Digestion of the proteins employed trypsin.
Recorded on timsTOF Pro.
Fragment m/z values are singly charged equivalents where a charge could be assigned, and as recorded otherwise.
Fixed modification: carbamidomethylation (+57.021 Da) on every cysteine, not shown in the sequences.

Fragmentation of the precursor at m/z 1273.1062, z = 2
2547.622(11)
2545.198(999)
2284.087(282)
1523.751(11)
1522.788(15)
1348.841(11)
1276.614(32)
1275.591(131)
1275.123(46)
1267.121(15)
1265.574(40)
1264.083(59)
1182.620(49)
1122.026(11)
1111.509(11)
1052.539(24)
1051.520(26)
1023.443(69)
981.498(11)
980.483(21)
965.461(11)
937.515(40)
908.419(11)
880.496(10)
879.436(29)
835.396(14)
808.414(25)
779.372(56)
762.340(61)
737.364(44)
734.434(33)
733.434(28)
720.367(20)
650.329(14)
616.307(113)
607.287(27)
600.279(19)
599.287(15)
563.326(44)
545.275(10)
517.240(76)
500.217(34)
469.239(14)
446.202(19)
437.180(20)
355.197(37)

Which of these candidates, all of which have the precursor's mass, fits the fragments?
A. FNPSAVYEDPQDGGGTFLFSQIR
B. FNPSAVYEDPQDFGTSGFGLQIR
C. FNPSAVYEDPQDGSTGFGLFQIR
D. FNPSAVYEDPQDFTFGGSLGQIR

Best fit: C
Compare the matched b and y ions: 10 for A, 11 for B, 14 for C and 10 for D.

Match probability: 0.99
Labelled peaks:
ion	m/z
y4	563.33
y6	733.43
y7	880.50
y8	937.52
y11	1182.62
y14	1522.79
y17²⁺	965.46
y21	2284.09
b4	446.20
b5	517.24
b6	616.31
b7	779.37
b8	908.42
b9	1023.44
b5-NH3	500.22
b6-NH3	599.29
b7-NH3	762.34
precursor-H2O²⁺	1264.08
precursor	2545.20
PSAV internal	355.20